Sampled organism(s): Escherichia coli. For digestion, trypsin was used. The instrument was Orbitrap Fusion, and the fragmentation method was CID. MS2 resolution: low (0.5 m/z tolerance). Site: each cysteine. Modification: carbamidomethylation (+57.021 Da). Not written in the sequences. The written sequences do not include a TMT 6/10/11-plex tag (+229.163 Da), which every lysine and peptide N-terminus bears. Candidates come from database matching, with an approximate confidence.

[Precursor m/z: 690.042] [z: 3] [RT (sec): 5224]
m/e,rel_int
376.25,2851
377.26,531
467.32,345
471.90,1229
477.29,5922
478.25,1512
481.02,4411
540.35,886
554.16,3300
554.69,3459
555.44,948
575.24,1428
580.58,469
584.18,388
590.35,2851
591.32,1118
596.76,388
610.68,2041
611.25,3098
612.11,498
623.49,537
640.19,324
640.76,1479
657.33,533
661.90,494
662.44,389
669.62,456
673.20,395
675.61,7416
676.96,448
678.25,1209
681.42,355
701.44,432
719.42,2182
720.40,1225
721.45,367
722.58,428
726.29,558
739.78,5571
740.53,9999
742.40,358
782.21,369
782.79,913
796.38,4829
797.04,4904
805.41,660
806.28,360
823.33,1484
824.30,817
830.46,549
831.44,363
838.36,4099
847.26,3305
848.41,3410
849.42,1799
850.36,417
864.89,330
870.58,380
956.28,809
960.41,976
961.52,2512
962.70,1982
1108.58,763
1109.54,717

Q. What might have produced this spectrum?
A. {"SEEFTHFLEELTK": "near certain"}

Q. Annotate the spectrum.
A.
m/z 376.25: y1
m/z 377.26: y1 iso1
m/z 471.90: b6-H2O^2+
m/z 477.29: y2
m/z 478.25: y2 iso1
m/z 481.02: b6^2+ or y6^2+
m/z 554.16: b7^2+
m/z 575.24: b3
m/z 590.35: y3
m/z 591.32: y3 iso1
m/z 611.25: b8^2+
m/z 623.49: y8^2+
m/z 675.61: b9^2+
m/z 701.44: y4-H2O
m/z 719.42: y4
m/z 720.40: y4 iso1
m/z 739.78: b10^2+
m/z 796.38: b11^2+
m/z 805.41: b5-H2O
m/z 806.28: b5-H2O iso1
m/z 823.33: b5
m/z 824.30: b5 iso1
m/z 830.46: y5-H2O
m/z 847.26: b12^2+
m/z 848.41: y5
m/z 849.42: y5 iso1
m/z 960.41: b6
m/z 961.52: y6
m/z 1108.58: y7

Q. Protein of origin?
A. Enolase (eno, P0A6Q1), residues 270 to 282.

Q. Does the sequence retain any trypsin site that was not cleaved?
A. No missed cleavages.

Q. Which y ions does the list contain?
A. y1, y2, y3, y4, y5, y6, y7 and y8.